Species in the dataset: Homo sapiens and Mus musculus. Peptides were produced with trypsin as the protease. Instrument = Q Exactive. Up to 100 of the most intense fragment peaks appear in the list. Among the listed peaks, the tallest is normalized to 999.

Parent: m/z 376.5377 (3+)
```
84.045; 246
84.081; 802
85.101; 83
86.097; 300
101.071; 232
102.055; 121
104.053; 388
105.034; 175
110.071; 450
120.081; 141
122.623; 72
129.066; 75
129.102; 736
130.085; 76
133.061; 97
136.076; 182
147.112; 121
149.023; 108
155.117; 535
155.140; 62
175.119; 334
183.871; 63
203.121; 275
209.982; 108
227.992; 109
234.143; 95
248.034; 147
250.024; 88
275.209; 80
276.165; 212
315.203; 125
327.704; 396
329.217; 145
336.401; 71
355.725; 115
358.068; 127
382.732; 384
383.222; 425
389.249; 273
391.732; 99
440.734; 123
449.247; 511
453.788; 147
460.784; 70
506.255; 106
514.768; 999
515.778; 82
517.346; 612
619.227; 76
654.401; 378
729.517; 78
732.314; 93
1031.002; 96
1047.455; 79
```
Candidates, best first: {"VMDQHKLTR": "99%"}
Modifications: none
Molecular formula: C47H82N16O14S
Error: -0.4 ppm
Intensity explained: 62%
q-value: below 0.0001
Taxon: Homo sapiens
Measured neutral mass: 1126.591 Da
Fragment ions: 84.045: Q-NH3 immonium; 84.081: K-NH3 immonium; 86.097: L/I immonium; 101.071: Q immonium; 104.053: M immonium; 110.071: H immonium; 175.119: y(1); 203.121: a(2); 276.165: y(2); 327.704: y(5) 2+; 382.732: y(6)-H2O 2+; 383.222: y(6)-NH3 2+; 389.249: y(3); 391.732: y(6) 2+; 440.734: y(7)-NH3 2+; 449.247: y(7) 2+; 506.255: y(8)-NH3 2+; 514.768: y(8) 2+; 517.346: y(4); 654.401: y(5)